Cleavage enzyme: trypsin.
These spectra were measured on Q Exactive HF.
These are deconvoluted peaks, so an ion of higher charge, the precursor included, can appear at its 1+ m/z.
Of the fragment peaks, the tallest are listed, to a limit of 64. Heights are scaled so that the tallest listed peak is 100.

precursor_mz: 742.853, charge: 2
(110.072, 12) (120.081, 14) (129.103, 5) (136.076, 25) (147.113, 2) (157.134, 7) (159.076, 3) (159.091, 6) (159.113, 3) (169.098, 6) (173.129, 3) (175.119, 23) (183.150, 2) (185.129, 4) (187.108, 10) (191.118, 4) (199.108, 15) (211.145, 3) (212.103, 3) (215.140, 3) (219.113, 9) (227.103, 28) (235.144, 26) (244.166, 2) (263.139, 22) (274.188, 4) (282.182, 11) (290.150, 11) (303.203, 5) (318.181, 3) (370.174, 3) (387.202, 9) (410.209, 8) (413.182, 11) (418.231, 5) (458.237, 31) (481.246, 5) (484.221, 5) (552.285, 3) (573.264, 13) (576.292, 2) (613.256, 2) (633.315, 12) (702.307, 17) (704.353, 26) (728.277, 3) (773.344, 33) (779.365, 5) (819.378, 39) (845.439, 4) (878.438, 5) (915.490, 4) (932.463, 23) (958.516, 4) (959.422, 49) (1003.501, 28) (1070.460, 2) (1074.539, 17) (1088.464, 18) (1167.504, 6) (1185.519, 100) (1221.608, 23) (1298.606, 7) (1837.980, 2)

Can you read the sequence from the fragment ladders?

Precursor m/z = 742.853, charge = 2+, neutral mass = 1483.691 Da.

y series, C-terminal residue first, counted from water plus a proton (19.018):
y1 175.119: +156.101 = R
y2 290.150: +115.031 = D
y3 387.202: +97.052 = P
y4 458.237: +71.035 = A
y5 573.264: +115.027 = D
y6 702.307: +129.043 = E
y7 773.344: +71.037 = A
y8 959.422: +186.078 = W
y9 1088.464: +129.042 = E
y10 1185.519: +97.055 = P
y11 1298.606: +113.087 = L/I
Spacing between the final y ion and MH+: 186.09 = possibly W, or S + V (order not shown)

These singly charged ions give only part of the sequence: [186.09 Da]LPEWAEDAPDR. Mass does not tell L from I, so L stands for either.

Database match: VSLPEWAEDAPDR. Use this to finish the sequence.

VS weighs 186.100, for the gap of 186.09.
Its calculated mass is 1483.694 Da, and the precursor gives 1483.691.

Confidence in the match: 0.99
Fragment ions: 159.091 (Imm-W) | 159.113 (a(2)) | 169.098 (b(2)-H2O) | 175.119 (y(1)) | 183.150 (int(LP-CO)) | 187.108 (b(2)) | 199.108 (int(PE-CO)) | 211.145 (int(LP)) | 227.103 (int(PE)) | 282.182 (b(3)-H2O) | 290.150 (y(2)) | 370.174 (y(3)-NH3) | 387.202 (y(3)) | 413.182 (int(PEW)) | 458.237 (y(4)) | 484.221 (int(PEWA)) | 573.264 (y(5)) | 702.307 (y(6)) | 773.344 (y(7)) | 959.422 (y(8)) | 1070.460 (y(9)-H2O) | 1088.464 (y(9)) | 1167.504 (y(10)-H2O) | 1185.519 (y(10)) | 1298.606 (y(11))